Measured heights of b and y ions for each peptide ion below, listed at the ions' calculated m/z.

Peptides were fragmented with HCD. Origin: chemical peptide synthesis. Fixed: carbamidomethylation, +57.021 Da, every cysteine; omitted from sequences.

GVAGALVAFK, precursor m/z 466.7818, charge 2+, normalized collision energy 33
147.113[180] y1
157.097[999] b2
228.134[130] b3
285.156[40] b4
289.189[10] y5++
294.181[400] y2
356.193[20] b5
365.218[659] y3
438.271[50] y9++
464.287[360] y4
577.371[190] y5
648.408[140] y6
705.429[470] y7
776.466[709] y8

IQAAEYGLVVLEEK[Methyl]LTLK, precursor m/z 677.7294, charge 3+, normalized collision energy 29
147.113[30] y1
242.150[410] b2
260.197[20] y2
313.187[110] b3
543.842[20] y9++
593.376[20] y10++
616.439[20] y5
678.429[80] y12++
759.961[170] y13++
824.482[170] y14++
846.436[20] b8
860.001[280] y15++
874.524[90] y7
886.496[20] b16++
895.519[999] y16++
959.548[110] y17++
987.608[120] y8
1086.677[160] y9
1185.745[100] y10
1298.829[20] y11
1355.851[70] y12

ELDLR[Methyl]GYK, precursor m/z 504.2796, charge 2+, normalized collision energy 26
147.113[360] y1
243.134[150] b2
310.176[60] y2
325.703[490] y5++
358.161[100] b3
367.198[120] y3
383.216[260] y6++
439.758[559] y7++
537.314[140] y4
641.362[50] b5
650.398[420] y5
698.383[50] b6
765.425[999] y6
861.446[410] b7
878.509[80] y7

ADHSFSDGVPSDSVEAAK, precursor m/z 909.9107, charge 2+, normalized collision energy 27
147.113[70] y1
218.150[70] y2
289.187[120] y3
324.130[220] b3
411.162[250] b4
418.230[90] y4
517.298[20] y5
558.231[110] b5
604.330[100] y6
645.263[100] b6
760.290[180] b7
806.389[20] y8
816.879[260] y16++
836.858[30] b17++
874.392[50] y17++
903.442[999] y9
916.380[659] b9
1002.510[50] y10
1059.532[200] y11
1174.559[90] y12
1215.491[20] b12
1261.591[240] y13
1302.523[20] b13
1408.659[130] y14
1495.691[160] y15
1530.634[30] b15
1672.708[30] b17

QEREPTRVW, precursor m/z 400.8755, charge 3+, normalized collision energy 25
205.097[524] y1
207.608[12] b3++
272.130[73] b4++
304.166[134] y2
329.687[548] y5++
371.180[37] b6++
414.210[61] b3
449.230[183] b7++
460.267[682] y3
472.259[512] y7++
498.765[317] b8++
536.780[975] y8++
543.252[85] b4
561.314[962] y4
658.367[999] y5
787.410[49] y6

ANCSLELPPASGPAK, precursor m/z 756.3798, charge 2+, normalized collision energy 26
186.087[20] b2
346.118[80] b3
372.224[30] y4
433.150[30] b4
459.256[30] y5
546.234[40] b5
627.346[50] y7
663.840[40] y13++
675.277[70] b6
724.399[999] y8
788.361[110] b7
837.483[230] y9
966.525[240] y10
1079.609[90] y11
1166.642[90] y12
1326.672[10] y13

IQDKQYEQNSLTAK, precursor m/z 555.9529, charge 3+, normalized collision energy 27
147.113[50] y1
218.150[60] y2
242.150[210] b2
319.198[80] y3
357.177[30] b3
381.211[20] y7++
388.701[20] b6++
432.282[40] y4
453.222[70] b7++
485.272[20] b4
517.251[50] b8++
519.314[110] y5
527.264[20] y9++
574.273[20] b9++
613.330[60] b5
617.789[20] b10++
633.357[240] y6
655.341[110] y11++
712.854[999] y12++
760.373[70] b13++
761.415[260] y7
776.394[50] b6
776.884[609] y13++
890.458[90] y8
905.436[50] b7
1053.521[100] y9
1181.580[50] y10

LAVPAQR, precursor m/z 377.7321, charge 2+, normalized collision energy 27
175.119[30] y1
185.128[430] b2
236.137[250] y4++
284.197[30] b3
285.672[50] y5++
303.178[10] y2
374.215[50] y3
471.267[999] y4
570.336[180] y5
641.373[110] y6

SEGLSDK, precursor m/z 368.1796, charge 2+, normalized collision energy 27
147.113[110] y1
217.082[270] b2
262.140[130] y2
274.103[50] b3
349.172[280] y3
462.256[50] y4
519.277[999] y5
648.320[90] y6